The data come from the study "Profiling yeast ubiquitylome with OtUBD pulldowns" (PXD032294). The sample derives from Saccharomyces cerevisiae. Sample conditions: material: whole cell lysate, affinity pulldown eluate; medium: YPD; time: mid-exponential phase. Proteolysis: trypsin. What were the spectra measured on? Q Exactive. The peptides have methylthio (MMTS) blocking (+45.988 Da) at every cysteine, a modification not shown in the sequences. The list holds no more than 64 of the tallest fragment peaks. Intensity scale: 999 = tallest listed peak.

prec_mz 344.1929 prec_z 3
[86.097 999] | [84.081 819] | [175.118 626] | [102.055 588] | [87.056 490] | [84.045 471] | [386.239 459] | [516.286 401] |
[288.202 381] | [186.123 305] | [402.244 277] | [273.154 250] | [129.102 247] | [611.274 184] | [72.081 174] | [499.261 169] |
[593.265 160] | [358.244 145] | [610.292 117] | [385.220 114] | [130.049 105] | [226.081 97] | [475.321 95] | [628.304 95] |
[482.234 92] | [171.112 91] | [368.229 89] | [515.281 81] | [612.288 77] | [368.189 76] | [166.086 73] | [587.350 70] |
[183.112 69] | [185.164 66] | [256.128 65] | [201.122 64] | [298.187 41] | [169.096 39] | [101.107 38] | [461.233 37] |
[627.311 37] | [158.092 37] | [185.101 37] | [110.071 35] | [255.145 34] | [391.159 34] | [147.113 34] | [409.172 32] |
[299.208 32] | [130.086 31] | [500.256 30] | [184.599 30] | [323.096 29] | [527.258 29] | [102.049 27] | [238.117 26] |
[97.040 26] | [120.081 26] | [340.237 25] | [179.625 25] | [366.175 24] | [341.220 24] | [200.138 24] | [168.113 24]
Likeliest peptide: KGSLENNIR
Certainty: 0.99
Formula: C42H75N15O15; Bond coverage: 7 of 8; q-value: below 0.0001; Source protein: Large ribosomal subunit protein uL16 (RPL10, P41805); Residues: 203-211; Organism: Saccharomyces cerevisiae; Order not fixed by the main ion series: K1-G2
Peak identities: 175.118 y1+, 288.202 y2+, 402.244 y3+, 516.286 y4+, 186.123 b2+, 273.154 b3+, 386.239 b4+, 515.281 b5+, 158.092 y1-NH3+, 385.220 y3-NH3+, 499.261 y4-NH3+, 628.304 y5-NH3+, 168.113 b2-H2O+, 169.096 b2-NH3+, 255.145 b3-H2O+, 256.128 b3-NH3+, 368.229 b4-H2O+, 101.107 a1+, 358.244 a4+, 183.112 SL-H2O internal, 201.122 SL internal, 84.045 imm. E-H2O, 84.081 imm. K-NH3, 86.097 imm. L/I, 87.056 imm. N, 102.055 imm. E